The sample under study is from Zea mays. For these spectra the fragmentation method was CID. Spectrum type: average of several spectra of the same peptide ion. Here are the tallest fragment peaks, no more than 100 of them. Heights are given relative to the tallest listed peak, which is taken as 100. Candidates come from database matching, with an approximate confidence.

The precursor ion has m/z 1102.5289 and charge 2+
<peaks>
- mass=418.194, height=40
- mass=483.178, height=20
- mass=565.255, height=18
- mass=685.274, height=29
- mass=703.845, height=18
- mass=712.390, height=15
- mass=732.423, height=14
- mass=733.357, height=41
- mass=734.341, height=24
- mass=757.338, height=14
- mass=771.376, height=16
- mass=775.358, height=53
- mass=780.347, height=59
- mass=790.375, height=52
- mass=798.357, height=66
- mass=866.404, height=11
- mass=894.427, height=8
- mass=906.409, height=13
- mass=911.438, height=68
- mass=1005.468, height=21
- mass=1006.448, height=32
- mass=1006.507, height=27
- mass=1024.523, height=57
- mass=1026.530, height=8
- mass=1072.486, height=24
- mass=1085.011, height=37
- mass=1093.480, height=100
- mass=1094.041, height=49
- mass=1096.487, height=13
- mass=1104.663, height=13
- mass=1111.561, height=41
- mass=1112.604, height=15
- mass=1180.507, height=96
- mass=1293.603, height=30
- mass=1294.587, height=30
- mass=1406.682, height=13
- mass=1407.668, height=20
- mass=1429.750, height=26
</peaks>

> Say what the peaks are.
y4 418.194 | y7 +PAF 733.357 | y8 +G 790.375 | y10 +TN(deam) 1006.448 | y11 +S 1093.480 | y12 +S 1180.507 | y13 +L 1293.603 | y14 +L 1406.682 | y14^2 703.845 | b6 685.274 | b7 +I 798.357 | b8 +L 911.438 | b9 +L 1024.523 | b10 +S 1111.561 | b7-18 780.347 | b9-18 1006.507 | internal YGFD 483.178 | y13 M+1 1294.587 | y14 M+1 1407.668

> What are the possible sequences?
{"TTYGFDILLSSTN(deam)GPAFN(deam)AGR": "firm"}

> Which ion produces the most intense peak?
The ion y11 accounts for m/z 1093.480: the last 11 residues (STNGPAFNAGR), charge 1+.

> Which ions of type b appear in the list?
b6, b7, b8, b9 and b10.

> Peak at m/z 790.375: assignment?
m/z 790.375 is due to y8, that is, the last 8 residues (GPAFNAGR), charge 1+.